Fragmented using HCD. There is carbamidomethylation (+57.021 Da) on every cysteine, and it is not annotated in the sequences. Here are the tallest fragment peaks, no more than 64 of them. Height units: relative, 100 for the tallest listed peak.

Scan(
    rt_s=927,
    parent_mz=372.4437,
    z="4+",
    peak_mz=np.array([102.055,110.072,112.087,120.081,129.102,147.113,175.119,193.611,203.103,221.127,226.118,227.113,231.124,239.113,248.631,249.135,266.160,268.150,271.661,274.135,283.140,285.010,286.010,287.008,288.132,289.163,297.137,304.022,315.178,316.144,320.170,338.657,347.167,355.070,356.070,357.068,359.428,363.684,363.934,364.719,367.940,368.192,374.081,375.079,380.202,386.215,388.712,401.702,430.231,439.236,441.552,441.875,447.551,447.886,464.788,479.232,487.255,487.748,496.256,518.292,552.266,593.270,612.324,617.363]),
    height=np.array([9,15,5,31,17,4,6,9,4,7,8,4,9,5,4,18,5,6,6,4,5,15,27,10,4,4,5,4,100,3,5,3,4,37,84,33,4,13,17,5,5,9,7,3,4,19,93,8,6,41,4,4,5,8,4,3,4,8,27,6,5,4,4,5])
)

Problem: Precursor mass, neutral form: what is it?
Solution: Applying (m/z − 1.00728) × 4 yields 1485.746 Da.

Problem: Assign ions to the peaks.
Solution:
ion	m/z
immonium E	102.055
immonium H	110.072
immonium R-NH3	112.087
immonium F	120.081
y1	175.119
y4^2+	193.611
int. HT	239.113
b4^2+	248.631
b2-NH3	249.135
b2	266.160
y5^2+	271.661
y3	289.163
b5-NH3^2+	297.137
y6^2+	315.178
b6-H2O^2+	347.167
p-H2O^4+	367.940
p-H2O^4+ isotope	368.192
y7-NH3^2+	380.202
y4	386.215
y7^2+	388.712
y8-H2O^2+	430.231
y8^2+	439.236
y9-H2O^2+	487.255
y9-NH3^2+	487.748
b4	496.256
y10-NH3^2+	552.266
b5-NH3	593.270
y6-NH3	612.324

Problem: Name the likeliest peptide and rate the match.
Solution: KHTENTFSRPGGR [secure]